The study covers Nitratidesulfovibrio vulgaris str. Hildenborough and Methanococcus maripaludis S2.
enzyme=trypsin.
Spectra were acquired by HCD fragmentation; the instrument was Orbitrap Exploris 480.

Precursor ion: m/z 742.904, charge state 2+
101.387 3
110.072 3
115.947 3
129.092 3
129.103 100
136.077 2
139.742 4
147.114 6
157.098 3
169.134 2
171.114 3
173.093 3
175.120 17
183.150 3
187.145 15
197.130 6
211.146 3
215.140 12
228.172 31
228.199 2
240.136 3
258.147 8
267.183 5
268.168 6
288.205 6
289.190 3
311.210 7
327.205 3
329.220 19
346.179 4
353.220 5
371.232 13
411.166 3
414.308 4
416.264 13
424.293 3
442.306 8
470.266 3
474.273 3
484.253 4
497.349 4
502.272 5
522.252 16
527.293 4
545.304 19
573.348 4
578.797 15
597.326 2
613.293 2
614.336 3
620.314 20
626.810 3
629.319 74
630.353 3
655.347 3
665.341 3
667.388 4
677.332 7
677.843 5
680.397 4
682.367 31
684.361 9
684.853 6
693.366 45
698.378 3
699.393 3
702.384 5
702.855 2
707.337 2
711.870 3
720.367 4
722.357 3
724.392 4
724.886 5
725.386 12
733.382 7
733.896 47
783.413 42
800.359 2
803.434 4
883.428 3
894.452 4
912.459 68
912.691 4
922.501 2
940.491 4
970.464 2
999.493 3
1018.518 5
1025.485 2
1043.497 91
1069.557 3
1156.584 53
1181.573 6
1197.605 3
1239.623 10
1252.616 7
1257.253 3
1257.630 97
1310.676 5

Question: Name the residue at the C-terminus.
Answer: Arginine (R)

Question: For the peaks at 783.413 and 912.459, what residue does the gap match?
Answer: Gap: 129.046 | Match: glutamate (E) | Residue mass: 129.043

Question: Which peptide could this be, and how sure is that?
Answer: VKTLMETHEQIR - 0.99

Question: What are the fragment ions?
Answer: 110.072 -> imm(H); 175.120 -> y1; 187.145 -> int(TL-CO); 197.130 -> int(TL-H2O); 211.146 -> b2-NH3; 215.140 -> int(TL); 228.172 -> b2; 288.205 -> y2; 311.210 -> b3-H2O; 329.220 -> b3; 346.179 -> int(TLM); 414.308 -> a4; 416.264 -> y3; 424.293 -> b4-H2O; 442.306 -> b4; 474.273 -> int(KTLM); 522.252 -> y8++; 527.293 -> y4-H2O; 545.304 -> y4; 573.348 -> b5; 578.797 -> y9++; 620.314 -> y10-H2O++; 629.319 -> y10++; 665.341 -> y5-NH3; 682.367 -> y5; 684.361 -> y11-H2O++; 684.853 -> y11-NH3++; 693.366 -> y11++; 702.384 -> b6; 733.896 -> p-H2O++; 783.413 -> y6; 803.434 -> b7; 894.452 -> y7-H2O; 912.459 -> y7; 940.491 -> b8; 1025.485 -> y8-H2O; 1043.497 -> y8; 1156.584 -> y9; 1197.605 -> b10; 1239.623 -> y10-H2O; 1257.630 -> y10; 1310.676 -> b11

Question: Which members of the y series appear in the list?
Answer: y1, y2, y3, y4, y5, y6, y7, y8, y9, y10 and y11.